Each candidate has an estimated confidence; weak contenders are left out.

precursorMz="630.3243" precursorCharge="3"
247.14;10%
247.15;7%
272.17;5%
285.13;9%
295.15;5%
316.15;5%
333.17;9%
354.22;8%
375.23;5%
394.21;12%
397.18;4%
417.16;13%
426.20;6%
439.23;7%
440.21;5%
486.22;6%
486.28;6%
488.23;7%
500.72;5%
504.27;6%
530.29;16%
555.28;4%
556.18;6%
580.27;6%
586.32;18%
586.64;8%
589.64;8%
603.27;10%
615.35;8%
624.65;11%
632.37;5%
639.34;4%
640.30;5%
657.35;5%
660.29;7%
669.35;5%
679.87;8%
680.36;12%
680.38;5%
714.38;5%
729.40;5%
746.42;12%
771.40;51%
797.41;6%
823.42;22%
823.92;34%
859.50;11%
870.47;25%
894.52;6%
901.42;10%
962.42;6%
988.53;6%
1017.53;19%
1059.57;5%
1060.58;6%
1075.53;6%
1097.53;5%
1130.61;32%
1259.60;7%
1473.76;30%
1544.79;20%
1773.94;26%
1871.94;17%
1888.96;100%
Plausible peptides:
- DKTADEVAAELNKELSR | 0.99
Modified residues: none | Precursor mass error: -1.4 ppm | Bond coverage: 14 of 16 | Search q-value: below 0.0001 | From protein: Cation/multidrug efflux pump, AcrB family (acrB3, A0A0H3C7I8) | Residues: 627-643 | Taxon: Caulobacter vibrioides | Measured neutral mass: 1887.951 Da
Fragment assignments: 375.23 [y3], 417.16 [internal TADE], 486.28 [y4-H2O], 504.27 [y4], 530.29 [y9++], 615.35 [y11++], 624.65 [precursor-NH3+++], 632.37 [y5], 660.29 [b6], 679.87 [y12++], 729.40 [y6-NH3], 746.42 [y6], 823.42 [y15++], 823.92 [y15++ isotope], 859.50 [y7], 901.42 [b9], 988.53 [y8], 1059.57 [y9], 1060.58 [y9 isotope], 1130.61 [y10], 1473.76 [y13], 1544.79 [y14], 1773.94 [y16], 1888.96 [precursor]

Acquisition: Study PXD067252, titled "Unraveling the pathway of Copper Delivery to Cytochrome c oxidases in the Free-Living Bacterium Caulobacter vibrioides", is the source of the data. Source organism: Caulobacter vibrioides NA1000. Sample details: strain: NA1000; material: whole cells. Proteolysis: trypsin. MS/MS acquired on timsTOF Pro.